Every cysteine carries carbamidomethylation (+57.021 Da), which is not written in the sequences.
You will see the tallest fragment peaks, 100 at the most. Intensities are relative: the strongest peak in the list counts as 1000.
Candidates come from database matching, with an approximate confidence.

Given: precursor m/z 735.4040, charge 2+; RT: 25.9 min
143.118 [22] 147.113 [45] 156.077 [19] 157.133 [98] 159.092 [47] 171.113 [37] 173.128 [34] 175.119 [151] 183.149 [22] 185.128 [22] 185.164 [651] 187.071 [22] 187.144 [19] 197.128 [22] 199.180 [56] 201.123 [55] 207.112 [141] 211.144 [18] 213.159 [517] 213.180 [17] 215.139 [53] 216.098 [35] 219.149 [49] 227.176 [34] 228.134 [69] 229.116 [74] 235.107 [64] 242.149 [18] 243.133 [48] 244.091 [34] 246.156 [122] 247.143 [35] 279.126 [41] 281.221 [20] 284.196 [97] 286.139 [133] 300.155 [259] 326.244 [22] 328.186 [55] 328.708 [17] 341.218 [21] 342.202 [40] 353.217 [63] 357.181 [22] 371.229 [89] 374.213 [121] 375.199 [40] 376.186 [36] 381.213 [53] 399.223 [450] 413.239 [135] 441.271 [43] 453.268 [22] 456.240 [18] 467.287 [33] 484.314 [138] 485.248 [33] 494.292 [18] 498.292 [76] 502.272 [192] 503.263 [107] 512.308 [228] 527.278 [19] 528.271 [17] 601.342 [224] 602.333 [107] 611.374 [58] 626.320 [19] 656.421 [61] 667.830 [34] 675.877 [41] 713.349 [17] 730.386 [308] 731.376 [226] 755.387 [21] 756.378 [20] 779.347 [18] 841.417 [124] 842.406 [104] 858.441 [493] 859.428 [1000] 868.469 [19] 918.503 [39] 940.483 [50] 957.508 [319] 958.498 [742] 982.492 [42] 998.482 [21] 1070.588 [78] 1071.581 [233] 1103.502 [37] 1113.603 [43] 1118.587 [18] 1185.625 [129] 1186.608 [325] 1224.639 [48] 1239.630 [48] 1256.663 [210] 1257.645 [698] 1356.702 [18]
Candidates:
- LVADLVQ(+0.98)EVQQAR (confidence 95%)
Modified residues: deamidation on Q7
Chemical formula: C63H108N18O22
Calculated monoisotopic mass: 1468.7886 Da
Mass error: +3.3 ppm
Share of listed intensity explained: 67%
Species: Homo sapiens
Neutral mass: 1468.793 Da
Peaks accounted for: 143.118 (internal-VA-CO); 171.113 (internal-VA); 175.119 (y1+); 185.164 (a2+); 187.071 (internal-AD); 201.123 (internal-DL-CO); 213.159 (b2+); 228.134 (internal-VQ); 229.116 (internal-DL); 246.156 (y2+); 284.196 (b3+); 286.139 (internal-VAD); 300.155 (internal-ADL); 328.186 (internal-DLV); 342.202 (internal-LVQ(+0.98)); 371.229 (a4+); 374.213 (y3+); 381.213 (b4-H2O+); 399.223 (b4+); 484.314 (a5+); 485.248 (y4-NH3+); 494.292 (b5-H2O+); 502.272 (y4+); 512.308 (b5+); 601.342 (y5+); 611.374 (b6+); 713.349 (y6-NH3+); 730.386 (y6+); 841.417 (y7-H2O+); 842.406 (y7-NH3+); 859.428 (y7+); 940.483 (y8-H2O+); 958.498 (y8+); 1071.581 (y9+); 1186.608 (y10+); 1224.639 (b11+); 1239.630 (y11-H2O+); 1257.645 (y11+); 1356.702 (y12+)

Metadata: Sampled organism(s): Homo sapiens. Sample conditions: strain: HEK293T; material: virus-like particles; genotype: GAG-FADD bait. The technique used to fragment the peptides was HCD.